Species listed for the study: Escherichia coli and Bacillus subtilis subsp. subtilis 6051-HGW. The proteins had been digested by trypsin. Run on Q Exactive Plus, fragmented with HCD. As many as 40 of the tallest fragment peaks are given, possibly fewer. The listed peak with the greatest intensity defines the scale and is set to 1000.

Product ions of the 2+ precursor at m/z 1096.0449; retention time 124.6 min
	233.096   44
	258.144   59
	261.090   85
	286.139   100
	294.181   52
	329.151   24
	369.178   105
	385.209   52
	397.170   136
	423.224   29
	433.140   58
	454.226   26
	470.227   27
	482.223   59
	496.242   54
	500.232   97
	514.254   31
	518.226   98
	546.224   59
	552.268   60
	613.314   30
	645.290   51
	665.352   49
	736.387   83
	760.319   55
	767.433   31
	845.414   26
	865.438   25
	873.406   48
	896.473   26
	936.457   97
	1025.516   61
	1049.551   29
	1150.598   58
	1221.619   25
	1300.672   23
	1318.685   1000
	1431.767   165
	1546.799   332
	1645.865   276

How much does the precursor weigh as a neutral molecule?
It is 2190.075 Da, since (m/z − 1.00728) × 2 gives that value.

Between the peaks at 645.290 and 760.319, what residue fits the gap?
The peaks are 115.029 apart, matching aspartate (D) with residue mass 115.027.

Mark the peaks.
y2 +FK (294.18), y3 +E (423.22), y4 +E (552.27), y5 +L (665.35), y6 +A (736.39), y7 +E (865.44), y8 +A (936.46), y9 +L (1049.55), y10 +T (1150.60), y11 +A (1221.62), y12 +P (1318.69), y13 +L (1431.77), y14 +D (1546.80), y15 +V (1645.87), b2 +ME (261.09), b4 +N(deam)G (433.14), b5 +I (546.22), b6 +V (645.29), b7 +D (760.32), b8 +L (873.41), y12-18 (1300.67), a2 (233.10), a5 (518.23), internal-N(deam)GI (286.14), internal-N(deam)GIV (385.21)

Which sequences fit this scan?
MEN(deam)GIVDLPATLAEALEEFK
Reliability: 95%